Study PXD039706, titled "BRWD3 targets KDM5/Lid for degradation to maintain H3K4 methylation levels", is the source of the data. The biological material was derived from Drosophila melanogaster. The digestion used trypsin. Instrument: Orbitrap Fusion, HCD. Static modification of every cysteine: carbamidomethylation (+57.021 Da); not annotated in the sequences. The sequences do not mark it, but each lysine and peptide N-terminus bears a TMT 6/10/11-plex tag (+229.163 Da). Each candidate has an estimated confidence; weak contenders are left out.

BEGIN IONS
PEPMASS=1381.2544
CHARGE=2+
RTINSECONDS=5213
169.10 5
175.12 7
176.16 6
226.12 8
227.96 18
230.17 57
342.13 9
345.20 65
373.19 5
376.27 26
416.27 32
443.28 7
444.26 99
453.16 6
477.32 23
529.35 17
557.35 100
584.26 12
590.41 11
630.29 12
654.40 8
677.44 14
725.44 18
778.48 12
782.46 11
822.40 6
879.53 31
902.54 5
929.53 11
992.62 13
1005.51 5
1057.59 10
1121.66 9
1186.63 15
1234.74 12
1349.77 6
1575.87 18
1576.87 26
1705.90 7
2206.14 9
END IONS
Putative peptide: DVLPAGFQEPEDLEITTSLTK (prob. 99%)
Chemical formula: C118[13C]8H203N25[15N]2O41
Monoisotopic mass: 2760.4839 Da
Error: +3.8 ppm
Bonds covered: 19 of 20
Observed mass: 2760.494 Da
What each peak is: 169.10 -> int PA, 226.12 -> int PAG, 230.17 -> whole tag, 342.13 -> int PED, 345.20 -> b1, 373.19 -> int PAGF, 376.27 -> y1, 416.27 -> a2, 444.26 -> b2, 477.32 -> y2, 529.35 -> a3, 557.35 -> b3, 584.26 -> int PEDLE, 590.41 -> y3, 630.29 -> int PAGFQE, 654.40 -> b4, 677.44 -> y4, 725.44 -> b5, 778.48 -> y5, 782.46 -> b6, 879.53 -> y6, 929.53 -> b7, 992.62 -> y7, 1057.59 -> b8, 1121.66 -> y8, 1186.63 -> b9, 1234.74 -> y9, 1349.77 -> y10, 1575.87 -> y12, 1576.87 -> y12 isotope